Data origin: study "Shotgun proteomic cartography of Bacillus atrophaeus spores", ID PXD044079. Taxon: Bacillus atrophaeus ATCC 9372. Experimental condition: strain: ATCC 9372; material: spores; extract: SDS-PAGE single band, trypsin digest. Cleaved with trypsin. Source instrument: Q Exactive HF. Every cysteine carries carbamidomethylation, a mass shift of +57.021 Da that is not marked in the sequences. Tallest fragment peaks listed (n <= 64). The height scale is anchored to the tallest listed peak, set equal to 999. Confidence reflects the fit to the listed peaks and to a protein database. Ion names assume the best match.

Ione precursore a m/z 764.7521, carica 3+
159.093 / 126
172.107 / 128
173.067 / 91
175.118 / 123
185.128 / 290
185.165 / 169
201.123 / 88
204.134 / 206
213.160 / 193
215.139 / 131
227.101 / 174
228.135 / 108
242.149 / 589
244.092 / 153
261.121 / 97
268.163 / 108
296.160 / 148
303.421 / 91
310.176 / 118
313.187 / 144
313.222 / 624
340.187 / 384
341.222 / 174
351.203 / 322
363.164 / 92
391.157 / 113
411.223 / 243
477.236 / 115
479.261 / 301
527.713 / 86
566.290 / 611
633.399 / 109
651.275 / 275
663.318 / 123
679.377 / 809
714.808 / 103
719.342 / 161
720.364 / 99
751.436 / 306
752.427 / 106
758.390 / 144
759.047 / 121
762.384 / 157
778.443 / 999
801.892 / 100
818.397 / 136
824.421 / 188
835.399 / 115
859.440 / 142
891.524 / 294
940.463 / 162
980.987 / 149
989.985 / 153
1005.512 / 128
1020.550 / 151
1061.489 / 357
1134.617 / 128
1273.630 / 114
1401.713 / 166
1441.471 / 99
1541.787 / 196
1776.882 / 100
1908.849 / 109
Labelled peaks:
| m/z | ion |
|---|---|
| 185.128 | b2 |
| 185.165 | internal IV-CO |
| 201.123 | internal IS |
| 204.134 | y2 |
| 213.160 | internal IV |
| 227.101 | internal PE |
| 228.135 | internal AGV |
| 242.149 | b3 |
| 244.092 | internal NE |
| 261.121 | internal PY |
| 313.222 | a4 |
| 340.187 | y7(2+) |
| 341.222 | b4 |
| 351.203 | y3 |
| 363.164 | internal SGAF |
| 411.223 | internal PELA |
| 479.261 | y5 |
| 566.290 | y6 |
| 651.275 | internal PYFNE |
| 679.377 | y7 |
| 751.436 | b8 |
| 778.443 | y8 |
| 891.524 | y9 |
| 1134.617 | y11 |
| 1401.713 | b13 |
| 1541.787 | y14 |
First choice: LAGVPELAPYFNEIVISGAFGK
Reliability: highly likely, 90%
Calculated monoisotopic mass: 2291.2202 Da
Intensity explained: 62%
Cleavages seen: 12 of 21
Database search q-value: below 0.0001
Source protein: Phosphoserine phosphatase (BATR1942_12250, A0ABN3ZGJ0)
Protein's organism: Bacillus atrophaeus
Observed mass: 2291.234 Da